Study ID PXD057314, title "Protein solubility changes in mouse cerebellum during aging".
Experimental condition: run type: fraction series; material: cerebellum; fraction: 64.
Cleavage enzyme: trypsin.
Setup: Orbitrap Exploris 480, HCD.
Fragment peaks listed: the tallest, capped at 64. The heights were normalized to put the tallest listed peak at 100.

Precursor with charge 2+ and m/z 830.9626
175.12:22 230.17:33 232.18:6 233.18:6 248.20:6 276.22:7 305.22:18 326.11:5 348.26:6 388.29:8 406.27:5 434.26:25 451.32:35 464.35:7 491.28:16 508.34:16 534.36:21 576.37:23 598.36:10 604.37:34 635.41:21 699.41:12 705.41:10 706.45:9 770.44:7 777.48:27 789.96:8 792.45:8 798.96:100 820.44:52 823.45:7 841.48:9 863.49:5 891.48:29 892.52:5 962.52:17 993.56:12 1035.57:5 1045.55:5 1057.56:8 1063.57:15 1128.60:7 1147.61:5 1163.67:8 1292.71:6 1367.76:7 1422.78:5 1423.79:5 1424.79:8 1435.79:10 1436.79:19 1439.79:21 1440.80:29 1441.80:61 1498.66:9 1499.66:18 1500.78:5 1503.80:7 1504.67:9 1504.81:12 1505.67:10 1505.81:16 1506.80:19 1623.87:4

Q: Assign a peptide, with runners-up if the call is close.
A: (tmtpro)-EGITDAATM(ox)K(tmtpro)
P(correct): 99%

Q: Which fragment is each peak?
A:
305.22	whole tag
406.27	a1
434.26	b1
451.32	y1
491.28	b2
534.36	y2-CH4SO
576.37	a3
598.36	y2
604.37	b3
635.41	y3-CH4SO
699.41	y3
705.41	b4
706.45	y4-CH4SO
770.44	y4
777.48	y5-CH4SO
792.45	a5
798.96	precursor-CH4SO++
820.44	b5
841.48	y5
863.49	a6
891.48	b6
892.52	y6-CH4SO
962.52	b7
993.56	y7-CH4SO
1035.57	a8
1045.55	b8-H2O
1057.56	y7
1063.57	b8
1163.67	y9-CH4SO